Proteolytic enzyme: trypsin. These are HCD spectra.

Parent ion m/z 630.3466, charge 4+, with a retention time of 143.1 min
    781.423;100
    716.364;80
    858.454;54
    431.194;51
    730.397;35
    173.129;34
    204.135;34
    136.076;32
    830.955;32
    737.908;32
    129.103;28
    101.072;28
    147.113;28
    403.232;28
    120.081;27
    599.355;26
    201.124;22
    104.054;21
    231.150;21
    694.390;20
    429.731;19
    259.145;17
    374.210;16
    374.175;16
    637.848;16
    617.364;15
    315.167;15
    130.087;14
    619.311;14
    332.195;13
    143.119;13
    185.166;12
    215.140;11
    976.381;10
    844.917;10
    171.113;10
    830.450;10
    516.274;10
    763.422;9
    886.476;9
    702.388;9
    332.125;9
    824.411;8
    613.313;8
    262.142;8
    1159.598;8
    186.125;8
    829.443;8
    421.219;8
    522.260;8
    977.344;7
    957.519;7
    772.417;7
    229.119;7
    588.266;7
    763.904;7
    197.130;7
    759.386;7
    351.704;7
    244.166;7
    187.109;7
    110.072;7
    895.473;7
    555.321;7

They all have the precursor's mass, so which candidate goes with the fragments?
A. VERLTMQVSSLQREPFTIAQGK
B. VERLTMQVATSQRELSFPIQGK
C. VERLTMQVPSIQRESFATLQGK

Which one? A, VERLTMQVSSLQREPFTIAQGK. Per candidate, the matched b and y ions number 18 for A, 12 for B and 13 for C.

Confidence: very high, 99%
Ions assigned:
101.07  immonium Q
104.05  immonium M
120.08  immonium F
129.10  y1-H2O
130.09  y1-NH3
147.11  y1
186.13  y2-H2O
187.11  y2-NH3
197.13  internal LT-H2O
201.12  a2
204.14  y2
215.14  internal LT
229.12  b2
315.17  y3-NH3
332.20  y3
374.18  internal EPF
374.21  y7-NH3^2
403.23  y4
421.22  b7-NH3^2
429.73  b7^2
599.36  b5
617.36  y6
637.85  y11^2
694.39  y12^2
730.40  b6
737.91  y13^2
772.42  b20^3
781.42  y14^2
829.44  b14^2
830.96  y15^2
858.45  b7
886.48  y16-NH3^2
957.52  b8